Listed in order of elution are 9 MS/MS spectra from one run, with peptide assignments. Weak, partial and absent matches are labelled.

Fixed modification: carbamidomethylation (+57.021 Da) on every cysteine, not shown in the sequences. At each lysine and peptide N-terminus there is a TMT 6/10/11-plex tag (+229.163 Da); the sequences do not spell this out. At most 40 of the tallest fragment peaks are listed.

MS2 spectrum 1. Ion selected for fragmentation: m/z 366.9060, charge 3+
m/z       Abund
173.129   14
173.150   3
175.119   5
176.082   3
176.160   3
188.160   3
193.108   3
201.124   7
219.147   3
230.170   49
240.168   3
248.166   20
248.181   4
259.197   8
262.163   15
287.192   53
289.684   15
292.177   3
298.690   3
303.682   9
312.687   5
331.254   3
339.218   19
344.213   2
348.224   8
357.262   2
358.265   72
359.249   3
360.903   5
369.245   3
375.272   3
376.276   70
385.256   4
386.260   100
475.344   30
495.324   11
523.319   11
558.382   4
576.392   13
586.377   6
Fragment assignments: none
Peptide call: no reliable match

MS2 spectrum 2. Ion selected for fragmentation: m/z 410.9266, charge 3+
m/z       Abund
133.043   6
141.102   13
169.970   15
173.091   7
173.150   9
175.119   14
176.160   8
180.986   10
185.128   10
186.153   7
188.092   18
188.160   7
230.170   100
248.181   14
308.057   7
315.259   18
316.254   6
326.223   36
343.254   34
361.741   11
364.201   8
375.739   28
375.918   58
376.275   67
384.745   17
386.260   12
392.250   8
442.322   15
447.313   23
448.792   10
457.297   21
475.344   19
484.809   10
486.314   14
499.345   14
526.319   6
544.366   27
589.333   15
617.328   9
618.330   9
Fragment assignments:
ion	m/z
y(1)+	376.275
b(1)+	343.254
b(2)+	457.297
a(1)+	315.259
tag ion	230.170
Peptide call: INRANGK
Confidence: very weak

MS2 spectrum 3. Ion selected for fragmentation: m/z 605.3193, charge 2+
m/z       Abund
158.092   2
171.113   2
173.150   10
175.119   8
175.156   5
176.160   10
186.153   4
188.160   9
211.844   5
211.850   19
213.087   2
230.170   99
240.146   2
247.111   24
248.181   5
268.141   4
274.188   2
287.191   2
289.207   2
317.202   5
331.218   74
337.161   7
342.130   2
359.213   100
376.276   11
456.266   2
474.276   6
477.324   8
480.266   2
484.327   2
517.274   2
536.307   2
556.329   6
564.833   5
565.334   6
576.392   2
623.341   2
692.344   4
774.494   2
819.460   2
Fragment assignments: none
Peptide call: not identified

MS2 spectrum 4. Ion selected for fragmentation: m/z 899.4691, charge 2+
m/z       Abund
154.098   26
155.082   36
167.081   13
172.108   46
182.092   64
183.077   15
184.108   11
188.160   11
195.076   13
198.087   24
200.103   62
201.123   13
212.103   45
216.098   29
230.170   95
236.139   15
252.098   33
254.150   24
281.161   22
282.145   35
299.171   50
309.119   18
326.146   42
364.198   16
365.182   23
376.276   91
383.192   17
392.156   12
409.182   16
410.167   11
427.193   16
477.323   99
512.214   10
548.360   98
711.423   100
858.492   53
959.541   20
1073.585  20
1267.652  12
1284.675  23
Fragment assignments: none
Peptide call: no peptide assigned

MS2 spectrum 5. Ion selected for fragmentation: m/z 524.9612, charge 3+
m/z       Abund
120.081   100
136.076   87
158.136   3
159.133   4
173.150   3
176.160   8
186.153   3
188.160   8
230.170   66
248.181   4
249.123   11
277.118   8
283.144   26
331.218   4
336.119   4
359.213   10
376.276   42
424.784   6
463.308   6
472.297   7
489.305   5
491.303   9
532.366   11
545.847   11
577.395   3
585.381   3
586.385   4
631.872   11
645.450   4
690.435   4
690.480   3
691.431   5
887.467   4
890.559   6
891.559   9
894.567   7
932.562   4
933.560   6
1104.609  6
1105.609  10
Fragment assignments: none
Peptide call: none found

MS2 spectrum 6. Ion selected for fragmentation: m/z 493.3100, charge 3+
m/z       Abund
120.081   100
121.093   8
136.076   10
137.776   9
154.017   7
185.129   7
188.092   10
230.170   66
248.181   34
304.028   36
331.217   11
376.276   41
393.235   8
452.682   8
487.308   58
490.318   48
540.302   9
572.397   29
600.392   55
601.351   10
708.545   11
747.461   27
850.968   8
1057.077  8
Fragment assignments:
ion	m/z
y(1)+	376.276
y(3)+	490.318
b(1)+	331.217
b(3)+	487.308
b(4)+	600.392
b(5)+	747.461
y(4)-NH3+	601.351
a(4)+	572.397
imm. F	120.081
tag ion	230.170
Peptide call: TVGLFLQGGK
Confidence: strong
PTMs: only the fixed ones
Chemical formula: C63[13C]8H118N14[15N]2O17
Source protein: Glycerol-3-phosphate dehydrogenase, mitochondrial (Gpd2, Q64521)
Taxon: Mus musculus

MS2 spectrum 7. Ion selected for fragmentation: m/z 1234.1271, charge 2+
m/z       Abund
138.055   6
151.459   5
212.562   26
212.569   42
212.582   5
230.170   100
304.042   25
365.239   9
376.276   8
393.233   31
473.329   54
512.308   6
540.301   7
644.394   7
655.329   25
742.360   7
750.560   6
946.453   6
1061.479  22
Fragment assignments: none
Peptide call: unknown

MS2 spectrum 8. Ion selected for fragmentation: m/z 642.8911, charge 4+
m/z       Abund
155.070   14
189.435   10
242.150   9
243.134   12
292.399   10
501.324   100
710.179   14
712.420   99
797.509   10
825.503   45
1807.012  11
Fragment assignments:
ion	m/z
y(8)++	712.420
b(3)+	501.324
Peptide call: LSAWTKPDYLKTTK
Confidence: very weak

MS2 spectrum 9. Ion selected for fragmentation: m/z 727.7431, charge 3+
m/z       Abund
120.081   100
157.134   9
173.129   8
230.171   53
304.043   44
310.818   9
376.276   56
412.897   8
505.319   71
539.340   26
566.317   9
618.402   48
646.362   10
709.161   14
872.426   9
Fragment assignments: none
Peptide call: unknown

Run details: The sample was taken from Mus musculus. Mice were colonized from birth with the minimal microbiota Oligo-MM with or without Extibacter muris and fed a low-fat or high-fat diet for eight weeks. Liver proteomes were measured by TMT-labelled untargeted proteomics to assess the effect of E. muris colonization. Experimental condition: material: liver. The protein sample was treated with trypsin for digestion. The instrument in this experiment was Q Exactive HF.